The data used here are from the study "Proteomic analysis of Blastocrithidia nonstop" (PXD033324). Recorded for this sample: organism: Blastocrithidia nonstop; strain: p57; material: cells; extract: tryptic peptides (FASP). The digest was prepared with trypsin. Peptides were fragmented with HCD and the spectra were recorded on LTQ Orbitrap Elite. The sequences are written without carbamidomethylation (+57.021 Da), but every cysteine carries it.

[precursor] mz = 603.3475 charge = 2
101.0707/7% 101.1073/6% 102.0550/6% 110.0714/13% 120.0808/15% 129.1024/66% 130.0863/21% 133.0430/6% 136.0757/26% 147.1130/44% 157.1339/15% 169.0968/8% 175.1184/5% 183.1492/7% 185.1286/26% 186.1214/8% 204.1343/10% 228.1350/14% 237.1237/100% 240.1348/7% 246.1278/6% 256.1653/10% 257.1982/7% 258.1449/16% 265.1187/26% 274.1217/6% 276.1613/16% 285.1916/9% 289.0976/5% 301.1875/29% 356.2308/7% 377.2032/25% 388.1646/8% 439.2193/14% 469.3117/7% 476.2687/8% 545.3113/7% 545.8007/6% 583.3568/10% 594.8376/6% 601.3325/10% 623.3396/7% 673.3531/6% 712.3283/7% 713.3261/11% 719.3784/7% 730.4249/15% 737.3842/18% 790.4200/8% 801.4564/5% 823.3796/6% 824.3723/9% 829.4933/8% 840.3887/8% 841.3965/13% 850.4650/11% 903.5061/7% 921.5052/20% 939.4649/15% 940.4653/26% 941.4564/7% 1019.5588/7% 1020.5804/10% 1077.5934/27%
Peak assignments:
ion	m/z
y1 +K	147.1130
y3 +TE	377.2032
y4 +V	476.2687
y5 +F	623.3396
y6 +N	737.3842
y7 +I	850.4650
y8 +A	921.5052
y9 +V	1020.5804
y10 +G	1077.5934
b2 +KG	186.1214
b3 +V	285.1916
b4 +A	356.2308
b5 +I	469.3117
b6 +N	583.3568
b7 +F	730.4249
b8 +V	829.4933
y1-H2O	129.1024
y1-NH3	130.0863
y2-H2O	258.1449
y6-H2O	719.3784
b2-NH3	169.0968
a1	101.1073
a3	257.1982
prec-NH3^2+	594.8376
GVA internal	228.1350
imm(E)	102.0550
imm(F)	120.0808
Proposed peptides:
  KGVAINFVTEK (0.99)
Modifications: none | Elemental formula: C55H92N14O16 | Calculated mass: 1204.6816 Da | Precursor error: -0.9 ppm | Explained intensity: 45% | Bonds covered: 9 of 10 | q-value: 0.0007